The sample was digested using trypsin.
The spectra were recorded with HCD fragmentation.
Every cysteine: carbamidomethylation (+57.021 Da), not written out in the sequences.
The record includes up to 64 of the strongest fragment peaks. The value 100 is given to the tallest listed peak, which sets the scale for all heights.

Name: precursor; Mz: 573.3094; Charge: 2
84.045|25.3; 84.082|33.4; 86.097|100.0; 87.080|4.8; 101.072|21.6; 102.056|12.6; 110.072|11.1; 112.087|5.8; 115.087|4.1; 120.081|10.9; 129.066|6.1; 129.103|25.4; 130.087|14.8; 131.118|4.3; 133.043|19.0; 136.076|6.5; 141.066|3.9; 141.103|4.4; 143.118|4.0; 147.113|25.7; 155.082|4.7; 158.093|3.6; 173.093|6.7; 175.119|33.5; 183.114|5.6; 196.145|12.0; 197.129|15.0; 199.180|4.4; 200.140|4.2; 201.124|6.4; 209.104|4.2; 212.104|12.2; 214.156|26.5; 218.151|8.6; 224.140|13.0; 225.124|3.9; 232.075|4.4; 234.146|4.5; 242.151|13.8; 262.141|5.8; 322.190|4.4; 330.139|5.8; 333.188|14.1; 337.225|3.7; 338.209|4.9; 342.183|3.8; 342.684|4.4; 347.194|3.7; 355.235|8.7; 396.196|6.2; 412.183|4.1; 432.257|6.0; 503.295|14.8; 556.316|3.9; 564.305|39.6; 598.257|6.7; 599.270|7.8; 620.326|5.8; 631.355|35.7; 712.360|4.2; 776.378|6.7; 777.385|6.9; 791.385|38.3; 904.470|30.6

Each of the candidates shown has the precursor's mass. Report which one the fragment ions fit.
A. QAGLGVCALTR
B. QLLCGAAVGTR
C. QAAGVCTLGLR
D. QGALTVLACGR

B
Looking at matched b and y ions, we get 2 for A, 10 for B, 1 for C and 1 for D.

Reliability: 0.99
Matched peaks: 175.119 = y1 | 333.188 = y3 | 432.257 = y4 | 503.295 = y5 | 631.355 = y7 | 791.385 = y8 | 396.196 = y8^2 | 904.470 = y9 | 242.151 = b2 | 355.235 = b3 | 158.093 = y1-NH3 | 556.316 = y6-H2O | 224.140 = b2-H2O | 225.124 = b2-NH3 | 337.225 = b3-H2O | 338.209 = b3-NH3 | 101.072 = a1 | 214.156 = a2 | 564.305 = parent-H2O^2 | 129.066 = int(GA) | 84.045 = imm. Q-NH3 | 86.097 = imm. L/I | 112.087 = imm. R-NH3 | 133.043 = imm. C(cam)